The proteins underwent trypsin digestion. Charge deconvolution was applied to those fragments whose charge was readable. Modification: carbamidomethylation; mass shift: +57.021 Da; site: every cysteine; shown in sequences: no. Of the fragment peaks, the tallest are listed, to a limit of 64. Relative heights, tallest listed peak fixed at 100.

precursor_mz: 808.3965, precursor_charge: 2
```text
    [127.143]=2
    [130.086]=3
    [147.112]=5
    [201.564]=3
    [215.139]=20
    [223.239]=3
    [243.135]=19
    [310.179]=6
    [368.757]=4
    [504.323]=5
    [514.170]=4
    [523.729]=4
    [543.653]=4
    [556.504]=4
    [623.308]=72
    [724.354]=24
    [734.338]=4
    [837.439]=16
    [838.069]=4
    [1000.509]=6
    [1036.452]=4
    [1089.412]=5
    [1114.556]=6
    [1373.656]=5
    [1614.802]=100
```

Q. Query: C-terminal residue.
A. Lysine [K].

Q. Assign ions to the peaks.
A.
623.308 → y5
724.354 → y6
215.139 → a2
243.135 → b2
837.439 → y7
1000.509 → y8
1114.556 → y9
310.179 → y2
147.112 → y1
1373.656 → y12
130.086 → y1-17

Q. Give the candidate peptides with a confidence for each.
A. LETGTNYLTPSEYK - near certain, 99%